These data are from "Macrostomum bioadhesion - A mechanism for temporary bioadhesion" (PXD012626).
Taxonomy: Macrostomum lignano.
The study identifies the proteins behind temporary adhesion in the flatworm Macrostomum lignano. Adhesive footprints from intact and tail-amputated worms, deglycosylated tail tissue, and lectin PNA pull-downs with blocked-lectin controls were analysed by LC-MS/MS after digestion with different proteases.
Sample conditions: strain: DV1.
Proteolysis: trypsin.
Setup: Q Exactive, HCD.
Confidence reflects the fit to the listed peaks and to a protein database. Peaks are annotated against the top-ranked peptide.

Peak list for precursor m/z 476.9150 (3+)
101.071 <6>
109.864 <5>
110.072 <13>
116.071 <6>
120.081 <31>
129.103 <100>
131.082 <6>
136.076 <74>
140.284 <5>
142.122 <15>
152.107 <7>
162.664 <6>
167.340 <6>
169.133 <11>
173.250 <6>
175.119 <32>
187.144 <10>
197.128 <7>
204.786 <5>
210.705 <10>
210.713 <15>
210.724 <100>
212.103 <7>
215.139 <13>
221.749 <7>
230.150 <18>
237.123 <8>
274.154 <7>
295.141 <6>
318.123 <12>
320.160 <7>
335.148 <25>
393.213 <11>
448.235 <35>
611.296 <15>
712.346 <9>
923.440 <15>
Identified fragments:
175.119	y1 +R
335.148	y2 +C[Carbamidomethyl]
448.235	y3 +I
611.296	y4 +Y
712.346	y5 +T
923.440	y7 +PN
215.139	b2 +LT
318.123	y2-NH3
197.128	b2-H2O
187.144	a2
393.213	int TKY
136.076	Imm-Y
Hits:
#1 LTKYPNTYIC[Carbamidomethyl]R 99%
Modified residues: carbamidomethylation on C10
Elemental formula: C64H101N17O18S
Precursor mass error: +0.0 ppm
Matched intensity: 38%
Backbone bonds with an ion: 7 of 10
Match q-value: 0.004
Order not shown by the fragments: L1-T2, K3-Y4, P5-N6